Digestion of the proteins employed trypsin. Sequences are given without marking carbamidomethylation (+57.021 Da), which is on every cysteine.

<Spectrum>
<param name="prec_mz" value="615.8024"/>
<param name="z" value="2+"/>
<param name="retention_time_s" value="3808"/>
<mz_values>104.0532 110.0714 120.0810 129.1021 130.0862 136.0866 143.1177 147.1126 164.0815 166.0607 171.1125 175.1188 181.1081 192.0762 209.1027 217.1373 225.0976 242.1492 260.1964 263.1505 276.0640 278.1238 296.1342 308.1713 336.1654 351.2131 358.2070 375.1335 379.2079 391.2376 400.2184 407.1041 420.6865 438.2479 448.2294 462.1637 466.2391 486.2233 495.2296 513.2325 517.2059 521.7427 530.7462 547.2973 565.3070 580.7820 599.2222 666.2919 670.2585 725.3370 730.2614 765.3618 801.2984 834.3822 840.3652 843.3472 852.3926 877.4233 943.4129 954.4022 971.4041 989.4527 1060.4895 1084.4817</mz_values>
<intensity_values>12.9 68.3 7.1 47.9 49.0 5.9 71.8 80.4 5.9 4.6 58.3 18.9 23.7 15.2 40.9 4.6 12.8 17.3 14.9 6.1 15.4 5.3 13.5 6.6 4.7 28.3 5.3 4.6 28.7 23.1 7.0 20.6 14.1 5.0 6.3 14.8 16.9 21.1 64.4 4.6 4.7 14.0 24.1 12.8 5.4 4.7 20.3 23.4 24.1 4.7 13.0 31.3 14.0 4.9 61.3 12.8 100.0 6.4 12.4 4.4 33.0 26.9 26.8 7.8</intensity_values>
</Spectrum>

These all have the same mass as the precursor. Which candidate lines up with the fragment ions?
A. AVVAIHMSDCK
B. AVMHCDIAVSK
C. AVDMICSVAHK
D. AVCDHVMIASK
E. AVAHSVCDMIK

The answer is E. Number of matched b and y ions: 5 for A, 5 for B, 5 for C, 5 for D and 20 for E.

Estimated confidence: 0.99
Peaks accounted for:
y1: 147.1126
y2: 260.1964
y3: 391.2376
y5: 666.2919
y6: 765.3618
y7: 852.3926
y8: 989.4527
y8²⁺: 495.2296
y9: 1060.4895
y9²⁺: 530.7462
b2: 171.1125
b3: 242.1492
b4: 379.2079
b5: 466.2391
b6: 565.3070
b7: 725.3370
b8: 840.3652
b8²⁺: 420.6865
b9: 971.4041
b10: 1084.4817
y1-H2O: 129.1021
y1-NH3: 130.0862
y7-H2O: 834.3822
y8-H2O²⁺: 486.2233
y9-H2O²⁺: 521.7427
b5-H2O: 448.2294
b6-H2O: 547.2973
a2: 143.1177
a4: 351.2131
a5: 438.2479
a9: 943.4129
int(AH-CO): 181.1081
int(AH): 209.1027
int(HS): 225.0976
int(CD): 276.0640
int(AHS-H2O): 278.1238
int(AHS): 296.1342
int(VAH): 308.1713
int(VCD): 375.1335
int(CDM): 407.1041
int(SVCD): 462.1637
imm M: 104.0532
imm H: 110.0714